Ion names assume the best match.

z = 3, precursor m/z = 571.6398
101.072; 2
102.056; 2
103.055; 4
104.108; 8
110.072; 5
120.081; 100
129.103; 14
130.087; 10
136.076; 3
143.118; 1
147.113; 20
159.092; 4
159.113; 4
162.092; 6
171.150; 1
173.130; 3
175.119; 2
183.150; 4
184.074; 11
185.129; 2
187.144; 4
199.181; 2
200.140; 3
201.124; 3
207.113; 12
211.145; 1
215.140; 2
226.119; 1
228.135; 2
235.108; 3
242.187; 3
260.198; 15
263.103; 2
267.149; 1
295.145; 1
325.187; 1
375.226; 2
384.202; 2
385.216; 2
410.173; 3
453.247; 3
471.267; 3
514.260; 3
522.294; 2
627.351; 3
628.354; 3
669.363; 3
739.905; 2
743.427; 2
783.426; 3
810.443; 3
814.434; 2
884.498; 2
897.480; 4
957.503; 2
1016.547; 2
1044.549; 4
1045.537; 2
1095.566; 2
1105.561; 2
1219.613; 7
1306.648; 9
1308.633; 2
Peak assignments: 147.113 -> y1 +K, 260.198 -> y2 +I, 375.226 -> y3 +D, 522.294 -> y4 +F, 669.363 -> y5 +F, 1095.566 -> y9, 739.905 -> y12(2+) +NLR, 783.426 -> y13(2+) +S, 235.108 -> b2 +FS, 1044.549 -> b9, 129.103 -> y1-H2O, 130.087 -> y1-NH3, 242.187 -> y2-H2O, 514.260 -> b9-NH3(2+), 207.113 -> a2, 173.130 -> internal-LS-CO, 183.150 -> internal-PL-CO, 200.140 -> internal-NL-CO, 201.124 -> internal-LS, 211.145 -> internal-PL, 228.135 -> internal-NL, 263.103 -> internal-FD, 267.149 -> internal-FF-CO, 295.145 -> internal-FF, 410.173 -> internal-FFD, 471.267 -> internal-SNLR, 102.056 -> Imm-E, 120.081 -> Imm-F
Best match: FSNLRPLSEFFDIK
Match confidence: 99%
Precursor error: +2.5 ppm; Protein: PRA1 family protein (NCU11237, A7UW49); Taxon: Neurospora crassa; Measured neutral mass: 1711.898 Da; Stretches of unproven order: N3-R5, P6-E9

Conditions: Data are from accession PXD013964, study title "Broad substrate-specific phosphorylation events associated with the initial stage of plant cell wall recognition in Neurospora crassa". This sample is of Neurospora crassa origin. Experimental condition: strain: FGSC 2489; genotype: wild type; medium: Vogel's salts, pre-grown on 2% sucrose; treatment: cellobiose; dose: 0.5%; time: 2 minute. Digestion: trypsin. The mass spectrometer used for acquisition was Q Exactive.